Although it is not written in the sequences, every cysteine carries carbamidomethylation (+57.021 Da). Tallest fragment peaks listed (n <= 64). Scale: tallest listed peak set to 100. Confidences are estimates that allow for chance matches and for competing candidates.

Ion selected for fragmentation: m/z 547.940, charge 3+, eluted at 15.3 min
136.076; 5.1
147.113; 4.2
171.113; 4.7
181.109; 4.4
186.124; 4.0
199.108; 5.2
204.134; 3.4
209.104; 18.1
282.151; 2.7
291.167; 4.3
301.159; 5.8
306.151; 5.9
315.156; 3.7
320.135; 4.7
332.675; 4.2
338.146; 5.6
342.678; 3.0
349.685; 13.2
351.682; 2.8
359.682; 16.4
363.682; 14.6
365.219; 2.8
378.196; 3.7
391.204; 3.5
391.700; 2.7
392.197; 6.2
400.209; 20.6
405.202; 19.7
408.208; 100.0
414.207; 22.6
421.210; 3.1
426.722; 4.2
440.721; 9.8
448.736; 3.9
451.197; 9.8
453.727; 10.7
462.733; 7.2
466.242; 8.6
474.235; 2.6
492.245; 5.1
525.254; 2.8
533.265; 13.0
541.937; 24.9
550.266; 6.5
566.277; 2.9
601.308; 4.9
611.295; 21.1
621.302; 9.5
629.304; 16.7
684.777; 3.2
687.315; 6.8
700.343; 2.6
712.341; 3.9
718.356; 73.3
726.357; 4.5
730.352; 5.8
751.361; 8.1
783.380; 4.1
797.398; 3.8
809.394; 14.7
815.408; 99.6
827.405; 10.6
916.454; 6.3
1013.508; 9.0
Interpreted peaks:
m/z 147.113: y1
m/z 204.134: y2
m/z 291.167: y3
m/z 451.197: y4
m/z 550.266: y5
m/z 621.302: y6
m/z 718.356: y7
m/z 359.682: y7 2+
m/z 815.408: y8
m/z 408.208: y8 2+
m/z 916.454: y9
m/z 1013.508: y10
m/z 209.104: b2
m/z 338.146: b3
m/z 466.242: b4
m/z 629.304: b5
m/z 315.156: b5 2+
m/z 726.357: b6
m/z 363.682: b6 2+
m/z 827.405: b7
m/z 414.207: b7 2+
m/z 462.733: b8 2+
m/z 186.124: y2-H2O
m/z 700.343: y7-H2O
m/z 797.398: y8-H2O
m/z 320.135: b3-H2O
m/z 611.295: b5-H2O
m/z 306.151: b5-H2O 2+
m/z 809.394: b7-H2O
m/z 405.202: b7-H2O 2+
m/z 453.727: b8-H2O 2+
m/z 181.109: a2
m/z 601.308: a5
m/z 541.937: parent-H2O 3+
m/z 171.113: int. AV
m/z 199.108: int. PT
m/z 365.219: int. PPAV
m/z 421.210: int. EKY
m/z 492.245: int. AEKY
m/z 136.076: imm Y
Proposed peptide: HAEKYPTPPAVCSGK (prob. 99%)
Mods: only the fixed ones
Elemental formula: C72H112N20O22S
Matched intensity: 81%
Bonds covered: 13 of 14
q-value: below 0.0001

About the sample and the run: The sample was sourced from Arabidopsis thaliana. The protease here was trypsin. Spectra from Orbitrap Fusion Lumos, fragmentation method HCD.